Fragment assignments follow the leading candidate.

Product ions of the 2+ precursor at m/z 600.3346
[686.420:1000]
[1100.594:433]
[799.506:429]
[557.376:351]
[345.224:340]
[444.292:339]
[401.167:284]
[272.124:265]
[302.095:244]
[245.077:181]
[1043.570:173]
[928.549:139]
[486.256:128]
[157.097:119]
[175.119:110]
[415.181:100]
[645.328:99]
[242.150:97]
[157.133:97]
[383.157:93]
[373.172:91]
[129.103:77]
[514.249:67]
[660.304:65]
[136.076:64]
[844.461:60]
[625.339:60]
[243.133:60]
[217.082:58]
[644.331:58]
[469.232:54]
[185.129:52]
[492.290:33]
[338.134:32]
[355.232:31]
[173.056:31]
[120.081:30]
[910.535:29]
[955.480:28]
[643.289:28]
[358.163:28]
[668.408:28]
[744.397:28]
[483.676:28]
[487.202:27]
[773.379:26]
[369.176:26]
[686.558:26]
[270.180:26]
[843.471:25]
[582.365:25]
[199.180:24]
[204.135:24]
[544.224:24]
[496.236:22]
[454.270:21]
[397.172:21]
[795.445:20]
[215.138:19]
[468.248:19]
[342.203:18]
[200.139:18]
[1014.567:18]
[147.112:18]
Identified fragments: y_1 = 175.119; y_3 = 345.224; y_4 = 444.292; y_5 = 557.376; y_6 = 686.420; y_7 = 799.506; y_8 = 928.549; y_9 = 1043.570; y_10 = 1100.594; b_2 = 157.097; b_3 = 272.124; b_4 = 401.167; b_5 = 514.249; b_6 = 643.289; y_6-H2O = 668.408; y_8-H2O = 910.535; b_4-H2O = 383.157; b_5-H2O = 496.236; a_2 = 129.103; a_4 = 373.172; a_5 = 486.256; int(GD) = 173.056; int(EI-CO) = 215.138; int(DE-CO) = 217.082; int(EI) = 243.133; int(DE) = 245.077; int(IVG) = 270.180; int(EIV) = 342.203; int(DEI) = 358.163; int(GDEI) = 415.181; int(DEIE) = 487.202
Top hit: VGDEIEIVGLR (prob. 99%)
Modified residues: none
Formula: C52H90N14O18
Calculated mass: 1198.6558 Da
Mass error: -0.9 ppm
Matched intensity: 77%
Bond coverage: 9 of 10
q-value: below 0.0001
Protein: Elongation factor Tu (tuf, A0A3S6QPR2)
Protein positions: 239-249
Protein's organism: Liquorilactobacillus hordei
Neutral mass: 1198.655 Da
Residues the ladder does not order: G9-L10

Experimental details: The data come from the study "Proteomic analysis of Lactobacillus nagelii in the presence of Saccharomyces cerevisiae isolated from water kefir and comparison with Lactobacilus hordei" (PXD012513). Label-free proteomics of water kefir lactic acid bacteria (Lactobacillus nagelii and Lactobacillus hordei) grown alone or in co-culture with Saccharomyces cerevisiae, to predict metabolic exchange between bacteria and yeast. Cultures were grown in water kefir medium for 10 h in triplicate; this dataset holds a single-culture L. hordei run. Conditions of this sample: organism: Liquorilactobacillus hordei; strain: TMW 1.1822; material: whole culture cells; treatment: none (single culture); time: 10 hour; medium: water kefir medium. The proteins had been digested by trypsin. The peptide ions were fragmented by HCD; the mass spectrometer was Q Exactive HF.